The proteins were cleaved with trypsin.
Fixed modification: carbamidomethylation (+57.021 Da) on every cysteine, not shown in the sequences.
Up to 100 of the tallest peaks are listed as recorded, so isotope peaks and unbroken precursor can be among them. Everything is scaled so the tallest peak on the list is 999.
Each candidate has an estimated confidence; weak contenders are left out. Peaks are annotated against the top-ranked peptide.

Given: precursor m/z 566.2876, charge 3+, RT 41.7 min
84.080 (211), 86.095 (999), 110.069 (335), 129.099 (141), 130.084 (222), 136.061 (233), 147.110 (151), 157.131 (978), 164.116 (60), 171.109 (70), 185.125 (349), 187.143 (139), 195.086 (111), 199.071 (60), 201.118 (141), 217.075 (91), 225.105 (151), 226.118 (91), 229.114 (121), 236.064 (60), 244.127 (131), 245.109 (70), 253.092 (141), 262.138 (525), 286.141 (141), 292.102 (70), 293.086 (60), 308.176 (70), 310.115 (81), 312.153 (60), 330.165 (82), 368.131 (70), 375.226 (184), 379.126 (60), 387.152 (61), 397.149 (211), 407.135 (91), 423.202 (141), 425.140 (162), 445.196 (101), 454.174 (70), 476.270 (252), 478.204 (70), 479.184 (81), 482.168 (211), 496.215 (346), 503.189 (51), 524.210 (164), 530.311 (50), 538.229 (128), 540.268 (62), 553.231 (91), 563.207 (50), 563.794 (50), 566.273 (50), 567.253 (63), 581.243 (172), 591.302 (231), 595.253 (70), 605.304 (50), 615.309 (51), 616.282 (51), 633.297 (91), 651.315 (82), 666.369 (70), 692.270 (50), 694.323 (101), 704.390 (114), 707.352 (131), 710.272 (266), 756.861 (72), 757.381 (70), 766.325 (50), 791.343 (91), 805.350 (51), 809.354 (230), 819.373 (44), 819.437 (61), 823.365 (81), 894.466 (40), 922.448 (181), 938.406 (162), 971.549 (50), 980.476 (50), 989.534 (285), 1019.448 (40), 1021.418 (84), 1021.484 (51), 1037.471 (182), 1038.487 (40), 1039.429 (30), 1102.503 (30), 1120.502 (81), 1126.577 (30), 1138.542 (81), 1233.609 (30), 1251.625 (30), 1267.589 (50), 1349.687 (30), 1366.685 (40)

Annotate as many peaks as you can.
86.095 [imm. L/I], 157.131 [a2], 262.138 [y2], 185.125 [b2], 110.069 [imm. H], 989.534 [y9], 476.270 [y4], 591.302 [y5], 130.084 [y1-NH3], 84.080 [imm. K-NH3], 375.226 [y3], 425.140 [internal GDDH], 147.110 [y1], 423.202 [internal DHGL], 253.092 [internal DH], 286.141 [internal GLD], 244.127 [y2-H2O], 707.352 [y13^2], 704.390 [y6], 195.086 [internal HG], 445.196 [internal DIDT], 330.165 [internal IDT], 310.115 [internal DHG], 756.861 [y14^2], 245.109 [y2-NH3], 308.176 [internal HGL], 819.437 [y7], 387.152 [internal VGDD], 312.153 [internal IDT-H2O], 563.794 [y10^2], 971.549 [y9-H2O], 1126.577 [y10]

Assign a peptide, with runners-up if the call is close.
AIVGDDHGLDIDTLDK
Certainty: very high, 99%

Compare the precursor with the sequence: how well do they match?
theoretical_mz=566.2845; error=+5.5 ppm.